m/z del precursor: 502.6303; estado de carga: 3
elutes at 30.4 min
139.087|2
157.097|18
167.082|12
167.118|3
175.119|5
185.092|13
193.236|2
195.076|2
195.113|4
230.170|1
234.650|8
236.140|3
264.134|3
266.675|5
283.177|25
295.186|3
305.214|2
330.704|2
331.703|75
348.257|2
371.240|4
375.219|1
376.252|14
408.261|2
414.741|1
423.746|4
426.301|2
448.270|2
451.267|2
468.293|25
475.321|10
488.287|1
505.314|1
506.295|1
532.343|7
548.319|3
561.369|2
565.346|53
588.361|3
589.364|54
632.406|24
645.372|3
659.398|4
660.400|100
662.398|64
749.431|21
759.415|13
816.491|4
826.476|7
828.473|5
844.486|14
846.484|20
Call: [TMTpro]-AVGGAPSPPPPVR
Certainty: almost certain
Modified residues: a TMTpro tag on the N-terminus; Molecular formula: C62[13C]7H113N17[15N]2O18; Precursor error: +0.3 ppm; Explained intensity: 92%; Cleavages seen: 11 of 12; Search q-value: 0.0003; Species: Mus musculus; Precursor neutral mass: 1504.869 Da; Order taken from the database: P11-V12
What each peak is:
- 157.097: internal VG
- 167.082: internal PS-18
- 167.118: internal PP-28
- 175.119: y1
- 185.092: internal PS
- 195.113: internal PP
- 234.650: y4(2+)
- 283.177: y5(2+)
- 305.214: tag ion
- 331.703: y6(2+)
- 348.257: a1
- 371.240: y3
- 375.219: y7(2+)
- 376.252: b1
- 414.741: y8-18(2+)
- 423.746: y8(2+)
- 451.267: y4-17
- 468.293: y4
- 475.321: b2
- 488.287: internal PPPPV
- 532.343: b3
- 548.319: y5-17
- 561.369: a4
- 565.346: y5
- 589.364: b4
- 632.406: a5
- 645.372: y6-17
- 660.400: b5
- 662.398: y6
- 749.431: y7
- 816.491: a7
- 826.476: b7-18
- 828.473: y8-18
- 844.486: b7
- 846.484: y8

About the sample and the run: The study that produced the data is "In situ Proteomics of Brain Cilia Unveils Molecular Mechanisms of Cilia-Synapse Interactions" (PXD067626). The biological source of the sample is Mus musculus. Experimental condition: extract: streptavidin-enriched biotinylated proteins; fraction: fraction 7. The sample was digested using trypsin. The experiment used HCD for fragmentation.